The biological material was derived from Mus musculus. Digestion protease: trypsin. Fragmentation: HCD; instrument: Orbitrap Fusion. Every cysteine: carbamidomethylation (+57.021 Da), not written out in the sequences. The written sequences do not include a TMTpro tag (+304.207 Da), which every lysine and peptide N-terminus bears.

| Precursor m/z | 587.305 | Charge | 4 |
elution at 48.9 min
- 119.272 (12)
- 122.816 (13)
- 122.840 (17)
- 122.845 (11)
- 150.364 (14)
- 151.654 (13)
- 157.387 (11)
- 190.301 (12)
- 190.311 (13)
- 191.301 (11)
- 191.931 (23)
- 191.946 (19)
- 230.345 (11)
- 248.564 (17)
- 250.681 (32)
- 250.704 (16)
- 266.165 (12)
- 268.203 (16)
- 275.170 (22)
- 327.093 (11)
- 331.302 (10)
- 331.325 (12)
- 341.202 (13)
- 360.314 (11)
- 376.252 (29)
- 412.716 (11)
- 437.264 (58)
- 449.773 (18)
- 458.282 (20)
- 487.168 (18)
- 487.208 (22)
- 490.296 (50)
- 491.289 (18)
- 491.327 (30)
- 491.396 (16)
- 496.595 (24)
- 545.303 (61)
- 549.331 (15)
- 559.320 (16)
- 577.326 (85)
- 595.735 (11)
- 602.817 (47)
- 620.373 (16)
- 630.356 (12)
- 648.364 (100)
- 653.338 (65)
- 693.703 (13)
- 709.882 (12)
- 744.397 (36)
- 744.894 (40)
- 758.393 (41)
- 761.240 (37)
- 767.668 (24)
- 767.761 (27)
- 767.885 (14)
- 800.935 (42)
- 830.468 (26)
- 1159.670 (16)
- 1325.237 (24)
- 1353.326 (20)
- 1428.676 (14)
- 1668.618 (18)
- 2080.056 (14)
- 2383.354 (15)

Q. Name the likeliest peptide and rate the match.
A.
* ANSALS(+79.97)LTDTDHERK - secure, 99%

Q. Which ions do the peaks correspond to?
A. b_1 (376.252) | y_4 2+ (437.264) | b_2 (490.296) | y_6 2+ (545.303) | a_3 (549.331) | b_3-H2O (559.320) | b_3 (577.326) | y_7 2+ (602.817) | a_4 (620.373) | b_4-H2O (630.356) | b_4 (648.364) | y_8 2+ (653.338) | y_9 2+ (709.882) | y_10-H3PO4 2+ (744.397) | y_10-H3PO4 2+ isotope (744.894) | y_11-H3PO4 2+ (800.935) | b_6-H3PO4 (830.468)

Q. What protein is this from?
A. Teneurin-1 (Tenm1, Q9WTS4), residues 140 to 154.

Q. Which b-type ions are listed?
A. b1, b2, b3 and b4.